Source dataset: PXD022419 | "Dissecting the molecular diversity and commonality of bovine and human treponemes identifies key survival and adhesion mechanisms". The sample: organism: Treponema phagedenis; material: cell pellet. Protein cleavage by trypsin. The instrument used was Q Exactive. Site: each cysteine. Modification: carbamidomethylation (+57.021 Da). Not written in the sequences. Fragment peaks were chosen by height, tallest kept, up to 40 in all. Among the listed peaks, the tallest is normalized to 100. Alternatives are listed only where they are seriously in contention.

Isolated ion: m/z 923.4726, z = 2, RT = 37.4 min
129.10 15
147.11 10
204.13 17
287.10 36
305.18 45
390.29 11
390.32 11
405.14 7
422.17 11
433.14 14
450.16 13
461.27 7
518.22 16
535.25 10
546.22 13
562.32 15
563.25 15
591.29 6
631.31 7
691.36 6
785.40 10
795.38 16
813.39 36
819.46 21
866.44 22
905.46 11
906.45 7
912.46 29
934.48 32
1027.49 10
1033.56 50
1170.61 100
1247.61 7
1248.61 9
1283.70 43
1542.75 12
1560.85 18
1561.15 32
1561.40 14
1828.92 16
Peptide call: GNDYLLHVDKETGVTGK
Confidence: 0.99
PTMs: none
Intensity explained: 74%
Neutral mass: 1844.931 Da
Termini: one end was not made by the enzyme
Order not fixed by the main ion series: G1-D3, G13-V14
Marked peaks: 129.10 is y1-H2O, 147.11 is y1, 204.13 is y2, 287.10 is b3, 305.18 is y3, 422.17 is a4, 433.14 is b4-NH3, 450.16 is b4, 461.27 is y5, 535.25 is a5, 546.22 is b5-NH3, 562.32 is y6, 563.25 is b5, 691.36 is y7, 785.40 is a7, 795.38 is b7-H2O, 813.39 is b7, 819.46 is y8, 912.46 is b8, 934.48 is y9, 1027.49 is b9, 1033.56 is y10, 1170.61 is y11, 1283.70 is y12